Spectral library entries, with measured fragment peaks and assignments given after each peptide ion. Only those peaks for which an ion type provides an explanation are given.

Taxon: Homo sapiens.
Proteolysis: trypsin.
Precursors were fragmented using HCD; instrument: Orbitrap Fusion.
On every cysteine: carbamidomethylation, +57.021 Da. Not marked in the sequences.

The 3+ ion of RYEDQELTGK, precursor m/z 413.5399
136.0753	100 Imm-Y
129.1019	80 y(1)-H2O
147.1124	50 y(1)
130.0858	25 y(1)-NH3
204.1336	24 y(2)
564.2381	18 b(4)
305.1801	17 y(3)
418.2659	14 y(4)
449.2131	14 b(3)
320.1712	11 b(2)
421.2190	8 a(3)
112.0865	8 Imm-R-NH3
547.3062	7 y(5)
Probability correct: 0.99

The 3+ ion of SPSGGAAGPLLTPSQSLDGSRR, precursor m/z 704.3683
964.0007	100 y(20)²⁺
792.4260	95 y(15)²⁺
827.9445	83 y(16)²⁺
920.4843	65 y(19)²⁺
675.3531	52 y(21)³⁺
763.9148	46 y(14)²⁺
185.0916	42 b(2)
891.9745	35 y(18)²⁺
157.0967	33 a(2)
863.4607	25 y(17)²⁺
698.3585	24 prec-H2O³⁺
238.1398	16 y(4)²⁺
457.2028	15 b(6)
475.2737	14 y(4)
658.8484	13 y(12)²⁺
954.9979	13 y(20)-H2O²⁺
528.2411	12 b(7)
439.1923	12 b(6)-H2O
585.2590	11 b(8)
551.7824	11 y(10)²⁺
175.1185	9 y(1)
386.1655	9 b(5)
510.2285	9 b(7)-H2O
329.1460	8 b(4)
1085.5344	8 y(10)-NH3
254.1140	6 b(3)-H2O
311.1341	6 b(4)-H2O
299.1345	6 internal PSGG
272.1235	6 b(3)
201.1229	5 internal SL
273.1173	5 internal SGGA
155.0818	4 internal GP
Probability correct: 0.99

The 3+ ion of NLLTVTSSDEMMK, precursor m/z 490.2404
827.3250	100 y(7)
200.1388	87 a(2)
129.1019	69 y(1)-H2O
740.2941	65 y(6)
147.1124	62 y(1)
228.1339	56 b(2)
653.2623	43 y(5)
278.1530	37 y(2)
928.3743	36 y(8)
442.2650	33 b(4)
424.2549	31 b(4)-H2O
130.0860	27 y(1)-NH3
341.2180	27 b(3)
538.2396	20 y(4)
523.3219	19 b(5)-H2O
409.1925	18 y(3)
Probability correct: 0.99